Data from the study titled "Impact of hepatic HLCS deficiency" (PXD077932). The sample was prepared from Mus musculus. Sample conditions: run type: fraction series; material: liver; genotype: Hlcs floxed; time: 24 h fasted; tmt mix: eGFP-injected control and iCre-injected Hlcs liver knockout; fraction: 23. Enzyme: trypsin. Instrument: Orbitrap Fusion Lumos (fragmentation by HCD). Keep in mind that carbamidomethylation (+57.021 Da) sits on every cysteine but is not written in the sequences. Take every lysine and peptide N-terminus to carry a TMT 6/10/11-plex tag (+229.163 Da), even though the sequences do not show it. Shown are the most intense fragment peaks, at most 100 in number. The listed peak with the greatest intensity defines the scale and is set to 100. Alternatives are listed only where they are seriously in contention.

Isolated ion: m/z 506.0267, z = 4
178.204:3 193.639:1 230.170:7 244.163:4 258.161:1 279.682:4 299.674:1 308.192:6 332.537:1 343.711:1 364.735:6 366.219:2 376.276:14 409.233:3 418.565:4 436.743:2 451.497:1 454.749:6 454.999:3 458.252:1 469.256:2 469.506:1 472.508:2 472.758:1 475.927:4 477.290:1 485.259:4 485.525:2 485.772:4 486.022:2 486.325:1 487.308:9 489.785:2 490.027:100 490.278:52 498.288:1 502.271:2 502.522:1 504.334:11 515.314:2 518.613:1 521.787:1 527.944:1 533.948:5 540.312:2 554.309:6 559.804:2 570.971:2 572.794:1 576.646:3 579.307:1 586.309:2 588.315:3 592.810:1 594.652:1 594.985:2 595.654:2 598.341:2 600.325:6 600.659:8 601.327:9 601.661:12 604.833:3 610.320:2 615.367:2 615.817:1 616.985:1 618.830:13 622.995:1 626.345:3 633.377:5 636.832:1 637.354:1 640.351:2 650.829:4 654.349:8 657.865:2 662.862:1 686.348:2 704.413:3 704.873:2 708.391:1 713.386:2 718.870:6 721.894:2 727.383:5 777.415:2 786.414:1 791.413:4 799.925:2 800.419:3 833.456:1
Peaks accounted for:
376.276: y_1 +K
504.334: y_2 +Q
633.377: y_3 +E
704.413: y_4 +A
833.456: y_5 +E
559.804: y_7++ +RE
193.639: b_1++ +R
515.314: b_2 +E
258.161: b_2++
486.325: y_2-H2O
487.308: y_2-NH3
615.367: y_3-H2O
498.288: b_2-NH3
626.345: b_3-NH3
521.787: b_6-NH3++
586.309: b_7-NH3++
650.829: b_8-NH3++
686.348: b_9-NH3++
490.027: precursor-CH4SO++++
230.170: tag ion
490.278: precursor-CH4SO++++ isotope
Leading candidate: REQLM(ox)REEAEQK
P(correct): 0.99
Mods: oxidation on M5; Chemical formula: C78[13C]8H147N23[15N]2O28S; Error: -0.0 ppm; Cleavages seen: 8 of 11; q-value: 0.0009; From protein: Caprin-1 (Caprin1, Q60865); Protein positions: 131-142; Taxon: Mus musculus; Neutral mass: 2020.078 Da; Stretches of unproven order: Q3-M5, R6-E7